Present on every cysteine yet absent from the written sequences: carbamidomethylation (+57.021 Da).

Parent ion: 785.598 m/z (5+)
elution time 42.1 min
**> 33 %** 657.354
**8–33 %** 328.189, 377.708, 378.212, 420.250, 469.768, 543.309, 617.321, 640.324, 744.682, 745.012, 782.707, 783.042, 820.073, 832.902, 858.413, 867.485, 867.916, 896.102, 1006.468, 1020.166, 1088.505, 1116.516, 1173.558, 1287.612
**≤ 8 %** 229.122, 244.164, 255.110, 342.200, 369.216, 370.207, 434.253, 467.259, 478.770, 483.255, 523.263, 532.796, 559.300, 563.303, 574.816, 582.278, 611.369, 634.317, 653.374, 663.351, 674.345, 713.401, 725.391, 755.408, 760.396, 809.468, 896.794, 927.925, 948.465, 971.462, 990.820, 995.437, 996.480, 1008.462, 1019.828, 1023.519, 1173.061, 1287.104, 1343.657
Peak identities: y2 +PK 244.164, y5 +ENF 634.317, y14^2+ 867.916, y16^2+ +NY 1006.468, y18^2+ +GY 1116.516, y18^3+ 744.682, y19^2+ +I 1173.061, y20^3+ +L 820.073, y21^2+ +D 1287.104, y21^3+ 858.413, y22^2+ +L 1343.657, y22^3+ 896.102, y27^3+ 1019.828, b5 543.309, b6 +N 657.354, b7^2+ +P 377.708, b8 +L 867.485, b8^2+ 434.253, b9^2+ +A 469.768, b6-NH3 640.324, b11-H2O^2+ 532.796, b15-NH3^2+ 725.391, int(LDL) 342.200, int(PLAGSG) 483.255, y18^3+ isotope 745.012, y27^3+ isotope 1020.166, y19^2+ isotope 1173.558, y21^2+ isotope 1287.612
Candidate peptides:
* KDVSINPLAGSGVLDLIGYNYAHQTFEHHLENFPK 90%
PTMs: none
Elemental formula: C179H267N47O53
Matched intensity: 59%
Observed mass: 3922.954 Da
Residues the ladder does not order: K1-I5, G10-V13, G18-Y19, N20-Y21, A22-L30, E31-F33, P34-K35

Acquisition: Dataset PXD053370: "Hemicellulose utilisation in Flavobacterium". The sample was prepared from Flavobacterium sp. F52. The sample: strain: DSM2064 (UW101); material: whole cells; medium: minimal A medium with xyloglucan. Enzyme: trypsin. The peptides were measured on Orbitrap Fusion.